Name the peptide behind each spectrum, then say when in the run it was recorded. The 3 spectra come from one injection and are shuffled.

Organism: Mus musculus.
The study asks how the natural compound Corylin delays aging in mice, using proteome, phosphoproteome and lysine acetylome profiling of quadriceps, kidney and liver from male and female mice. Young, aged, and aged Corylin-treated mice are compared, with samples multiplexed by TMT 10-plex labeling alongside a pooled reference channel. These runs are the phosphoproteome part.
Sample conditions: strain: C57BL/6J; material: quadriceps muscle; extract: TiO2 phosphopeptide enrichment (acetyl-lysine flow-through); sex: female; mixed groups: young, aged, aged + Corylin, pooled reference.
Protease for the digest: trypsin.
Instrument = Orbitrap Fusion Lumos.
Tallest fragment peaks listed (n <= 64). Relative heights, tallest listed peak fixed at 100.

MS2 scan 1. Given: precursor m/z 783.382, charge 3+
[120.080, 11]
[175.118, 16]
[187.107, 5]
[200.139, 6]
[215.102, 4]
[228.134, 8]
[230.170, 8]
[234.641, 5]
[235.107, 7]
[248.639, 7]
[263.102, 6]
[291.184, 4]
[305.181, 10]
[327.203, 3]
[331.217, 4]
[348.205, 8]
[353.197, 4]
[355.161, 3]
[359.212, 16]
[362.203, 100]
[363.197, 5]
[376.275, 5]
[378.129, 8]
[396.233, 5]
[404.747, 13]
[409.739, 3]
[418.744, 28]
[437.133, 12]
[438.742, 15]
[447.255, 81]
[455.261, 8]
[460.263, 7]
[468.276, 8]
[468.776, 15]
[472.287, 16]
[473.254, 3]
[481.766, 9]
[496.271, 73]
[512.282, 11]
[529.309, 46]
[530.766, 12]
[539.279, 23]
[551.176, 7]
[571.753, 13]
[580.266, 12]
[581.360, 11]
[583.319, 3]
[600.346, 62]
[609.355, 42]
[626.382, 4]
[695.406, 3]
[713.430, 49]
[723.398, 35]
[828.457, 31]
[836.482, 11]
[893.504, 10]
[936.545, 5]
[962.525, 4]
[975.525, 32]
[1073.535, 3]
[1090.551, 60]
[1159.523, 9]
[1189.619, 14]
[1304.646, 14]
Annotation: y1 +R (175.118), y4 +PSI (472.287), y5 +G (529.309), y6 +A (600.346), y7 +I (713.430), y8 +D (828.457), y9 +F (975.525), y10 +D (1090.551), y11 +V (1189.619), y12 +D (1304.646), b1 +(+229.16)-E (359.212), b2 +H (496.271), b2++ (248.639), b3 +I (609.355), b3++ (305.181), b4 +N (723.398), b4++ (362.203), b5 +L (836.482), b5++ (418.744), b6 +G (893.504), b6++ (447.255), b8 +C(+47.98)D (1159.523), b8++ (580.266), y4-NH3 (455.261), y4-NH3++ (228.134), y5-NH3 (512.282), y6-NH3 (583.319), b4-H2O++ (353.197), b5-H2O++ (409.739), b6-NH3++ (438.742), b8-NH3++ (571.753), a1 (331.217), a2 (468.276), a3 (581.360), a4 (695.406), internal DV-CO (187.107), internal DV (215.102), internal DF-CO (235.107), internal DF (263.102), internal DFD (378.129), internal LGC(+47.98)D (437.133), F immonium (120.080), whole tag (230.170)
Candidate: (+229.16)-EHINLGC(+47.98)DVDFDIAGPSIR, 90%
RT (min): 67.6

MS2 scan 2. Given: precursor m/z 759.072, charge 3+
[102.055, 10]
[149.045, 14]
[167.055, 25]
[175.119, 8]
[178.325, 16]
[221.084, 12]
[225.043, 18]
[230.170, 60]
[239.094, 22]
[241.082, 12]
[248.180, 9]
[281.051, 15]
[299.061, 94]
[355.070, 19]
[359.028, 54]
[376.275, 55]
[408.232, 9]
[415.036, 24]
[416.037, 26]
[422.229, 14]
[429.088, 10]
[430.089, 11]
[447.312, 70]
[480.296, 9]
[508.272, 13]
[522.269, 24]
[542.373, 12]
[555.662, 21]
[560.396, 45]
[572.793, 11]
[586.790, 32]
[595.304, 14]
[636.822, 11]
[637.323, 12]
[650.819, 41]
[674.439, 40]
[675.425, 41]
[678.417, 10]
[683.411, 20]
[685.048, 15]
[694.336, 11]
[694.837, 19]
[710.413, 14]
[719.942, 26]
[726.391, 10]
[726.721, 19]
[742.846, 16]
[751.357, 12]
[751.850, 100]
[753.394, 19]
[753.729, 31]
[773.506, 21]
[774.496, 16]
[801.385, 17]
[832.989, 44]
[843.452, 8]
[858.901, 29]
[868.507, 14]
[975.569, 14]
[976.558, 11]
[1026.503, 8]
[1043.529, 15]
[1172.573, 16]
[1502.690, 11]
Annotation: y1 +K(+229.16) (376.275), y2 +A (447.312), y3 +L (560.396), y4 +N (674.439), y5 +V (773.506), y7 +SN(+0.98) (975.569), b5 (843.452), b5++ (422.229), b7 +AE (1043.529), b7++ (522.269), b8 +E (1172.573), b8++ (586.790), b9++ +Q (650.819), b10++ +S (694.336), b11 +N(+0.98) (1502.690), b11++ (751.850), b12++ +V (801.385), b7-NH3 (1026.503), b11-H2O++ (742.846), prec-NH3+++ (753.394), E immonium (102.055), whole tag (230.170), prec-NH3+++ 13C (753.729)
Candidate: (+229.16)-RQAEEAEEQSN(+0.98)VNLAK(+229.16), 98%
RT (min): 34.3

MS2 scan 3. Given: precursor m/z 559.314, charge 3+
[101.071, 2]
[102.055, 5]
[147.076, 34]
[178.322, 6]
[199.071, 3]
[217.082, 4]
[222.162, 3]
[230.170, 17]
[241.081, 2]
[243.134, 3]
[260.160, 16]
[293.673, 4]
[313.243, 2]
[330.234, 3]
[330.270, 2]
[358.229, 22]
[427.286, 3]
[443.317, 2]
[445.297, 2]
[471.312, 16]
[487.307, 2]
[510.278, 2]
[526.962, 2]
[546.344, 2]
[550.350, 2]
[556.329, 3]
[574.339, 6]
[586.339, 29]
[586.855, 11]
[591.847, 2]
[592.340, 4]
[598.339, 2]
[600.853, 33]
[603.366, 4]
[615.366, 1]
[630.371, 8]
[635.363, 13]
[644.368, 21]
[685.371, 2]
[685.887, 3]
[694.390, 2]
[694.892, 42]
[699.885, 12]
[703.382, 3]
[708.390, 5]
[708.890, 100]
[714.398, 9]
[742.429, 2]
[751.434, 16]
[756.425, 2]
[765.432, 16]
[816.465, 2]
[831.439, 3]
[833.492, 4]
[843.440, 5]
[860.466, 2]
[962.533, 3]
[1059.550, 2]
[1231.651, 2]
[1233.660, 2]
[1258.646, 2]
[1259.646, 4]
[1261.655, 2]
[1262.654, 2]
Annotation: y1 +Q (147.076), y2 +L (260.160), y5 +K(+229.16)SE (833.492), y6 +E (962.533), b1 +(+229.16)-Q (358.229), b2 +I (471.312), b3 +D (586.339), b4 +Q (714.398), b5 +E (843.440), b6++ +K(+229.16) (600.853), b7++ +S (644.368), b8++ +E (708.890), b9++ +L (765.432), y2-NH3 (243.134), y5-NH3 (816.465), b6-H2O++ (591.847), b6-NH3++ (592.340), b7-H2O++ (635.363), b8-H2O++ (699.885), b9-H2O++ (756.425), a1 (330.234), a2 (443.317), internal SE-H2O (199.071), internal SE (217.082), internal K(+229.16)S-H2O (427.286), internal K(+229.16)S (445.297), internal EK(+229.16) (487.307), internal EK(+229.16)S-H2O (556.329), internal EK(+229.16)S (574.339), internal QEK(+229.16) (615.366), internal EK(+229.16)SE (703.382), Q immonium (101.071), E immonium (102.055), whole tag (230.170)
Candidate: (+229.16)-QIDQEK(+229.16)SELQ, 99%
RT (min): 37.2